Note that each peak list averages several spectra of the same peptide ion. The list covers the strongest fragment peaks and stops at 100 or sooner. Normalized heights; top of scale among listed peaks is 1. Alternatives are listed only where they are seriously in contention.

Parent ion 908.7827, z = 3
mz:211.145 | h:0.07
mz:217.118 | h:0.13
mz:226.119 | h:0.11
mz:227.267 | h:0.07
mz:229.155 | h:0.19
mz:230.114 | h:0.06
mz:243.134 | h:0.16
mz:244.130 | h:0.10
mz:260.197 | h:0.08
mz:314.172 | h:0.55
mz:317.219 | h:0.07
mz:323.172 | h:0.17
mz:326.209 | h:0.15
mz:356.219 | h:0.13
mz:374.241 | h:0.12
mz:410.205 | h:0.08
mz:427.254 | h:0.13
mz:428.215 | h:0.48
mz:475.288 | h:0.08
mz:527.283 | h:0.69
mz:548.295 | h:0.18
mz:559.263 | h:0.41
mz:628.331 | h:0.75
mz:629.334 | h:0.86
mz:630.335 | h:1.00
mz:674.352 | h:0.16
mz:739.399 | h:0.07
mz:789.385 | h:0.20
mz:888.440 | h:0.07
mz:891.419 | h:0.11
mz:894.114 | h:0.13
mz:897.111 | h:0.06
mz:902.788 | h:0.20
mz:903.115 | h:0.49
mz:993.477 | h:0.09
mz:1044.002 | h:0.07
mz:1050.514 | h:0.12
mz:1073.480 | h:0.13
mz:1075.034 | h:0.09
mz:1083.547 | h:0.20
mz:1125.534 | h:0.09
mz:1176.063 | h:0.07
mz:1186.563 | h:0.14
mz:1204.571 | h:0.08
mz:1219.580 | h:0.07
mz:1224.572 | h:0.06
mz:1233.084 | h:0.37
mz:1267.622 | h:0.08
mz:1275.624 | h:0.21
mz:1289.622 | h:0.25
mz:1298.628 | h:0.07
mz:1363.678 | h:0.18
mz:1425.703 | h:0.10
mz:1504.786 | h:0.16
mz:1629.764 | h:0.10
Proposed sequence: RTWDQNNTGLIGTGDRAETYTGGLK
Conf.: almost certain
Modified residues: none | Bond coverage: 13 of 24
Interpreted peaks: 260.197 -> y2+, 317.219 -> y3+, 374.241 -> y4+, 475.288 -> y5+, 739.399 -> y7+, 548.295 -> y10++, 1267.622 -> y12+, 1425.703 -> y14+, 1083.547 -> y21++, 559.263 -> b4+, 1073.480 -> b9+, 1186.563 -> b10+, 1629.764 -> b15+, 993.477 -> b18++, 1044.002 -> b19++, 1125.534 -> b20++, 1176.063 -> b21++, 1204.571 -> b22++, 1233.084 -> b23++, 1289.622 -> b24++, 1075.034 -> y21-NH3++, 1275.624 -> y24-H2O++, 1224.572 -> b23-NH3++, 902.788 -> precursor-H2O+++, 903.115 -> precursor-NH3+++

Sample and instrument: Species of origin: Escherichia coli. MS2 fragmentation method: HCD.